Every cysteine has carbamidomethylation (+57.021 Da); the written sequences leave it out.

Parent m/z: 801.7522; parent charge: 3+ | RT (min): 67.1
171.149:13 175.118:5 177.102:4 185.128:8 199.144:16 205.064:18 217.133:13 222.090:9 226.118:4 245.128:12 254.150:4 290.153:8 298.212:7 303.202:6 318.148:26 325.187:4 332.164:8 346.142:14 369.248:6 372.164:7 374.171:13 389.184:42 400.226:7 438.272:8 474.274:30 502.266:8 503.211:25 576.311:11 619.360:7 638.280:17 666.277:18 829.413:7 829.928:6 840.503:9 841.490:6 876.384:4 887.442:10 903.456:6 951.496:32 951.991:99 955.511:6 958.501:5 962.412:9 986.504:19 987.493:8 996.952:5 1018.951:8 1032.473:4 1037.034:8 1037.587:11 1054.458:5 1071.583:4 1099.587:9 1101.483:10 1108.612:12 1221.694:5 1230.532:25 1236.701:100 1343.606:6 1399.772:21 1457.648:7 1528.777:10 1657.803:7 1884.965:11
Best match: AIM[Oxidation]GLPFEEYPAIDRPAGGVGVK
Posterior probability: 0.90
Alternatives: none in contention
Modifications: oxidation on M3; Elemental formula: C109H171N27O32S; Calculated monoisotopic mass: 2402.2304 Da; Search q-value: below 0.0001; Residues the ladder does not order: A1-I2, P6-E9, P11-D14, R15-V20, G21-K23
Labelled peaks: 303.202 y3, 840.503 y9, 1236.701 y13, 1399.772 y14, 951.496 y18^2, 185.128 b2, 332.164 b3, 389.184 b4, 502.266 b5, 1884.965 y18-NH3, 325.187 b4-CH4SO, 438.272 b5-CH4SO, 474.274 a5, 226.118 internal PAG, 318.148 internal IM[Oxidation]G, 374.171 internal PFE, 503.211 internal PFEE, 666.277 internal PFEEY

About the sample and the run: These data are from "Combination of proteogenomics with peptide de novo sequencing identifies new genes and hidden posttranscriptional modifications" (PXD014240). Material from Sordaria macrospora was analysed. Sample conditions: strain: R19027 (wild type); genotype: wild type; genome: PRJNA391581; material: mycelium; time: 7 days; medium: BMM liquid medium; method: trypsin digestion, pH 8. Proteolytic enzyme: trypsin.